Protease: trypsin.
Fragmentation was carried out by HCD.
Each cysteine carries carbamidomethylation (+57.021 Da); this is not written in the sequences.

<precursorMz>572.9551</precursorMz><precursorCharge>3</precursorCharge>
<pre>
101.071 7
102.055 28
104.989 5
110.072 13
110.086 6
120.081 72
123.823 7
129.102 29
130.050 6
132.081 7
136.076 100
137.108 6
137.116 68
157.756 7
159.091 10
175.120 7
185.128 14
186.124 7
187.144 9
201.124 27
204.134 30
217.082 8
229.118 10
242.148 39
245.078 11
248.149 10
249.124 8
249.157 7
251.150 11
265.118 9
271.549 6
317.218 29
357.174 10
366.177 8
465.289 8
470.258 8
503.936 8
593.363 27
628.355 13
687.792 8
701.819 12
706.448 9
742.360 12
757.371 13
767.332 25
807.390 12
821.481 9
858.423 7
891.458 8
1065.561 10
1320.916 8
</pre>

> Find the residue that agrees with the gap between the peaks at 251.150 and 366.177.
For a gap of 115.027, the match is asparagine (N) with deamidation, with residue mass 115.027.

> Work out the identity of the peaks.
204.134  y2 +GK
317.218  y3 +L
593.363  y5 +YL
706.448  y6 +I
821.481  y7 +D
251.150  b2 +HL
366.177  b3 +N[+0.9840]
767.332  b7
757.371  b13^2
129.102  y1-18
186.124  y2-18
357.174  internal LN[+0.9840]Q
101.071  Imm-Q
102.055  Imm-E
110.072  Imm-H
136.076  Imm-Y

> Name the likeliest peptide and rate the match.
HLN[+0.9840]QGTDEDIYLLGK (highly likely, 95%)

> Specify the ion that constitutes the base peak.
At m/z 136.076 the ion is Imm-Y, which denotes the immonium ion of tyrosine.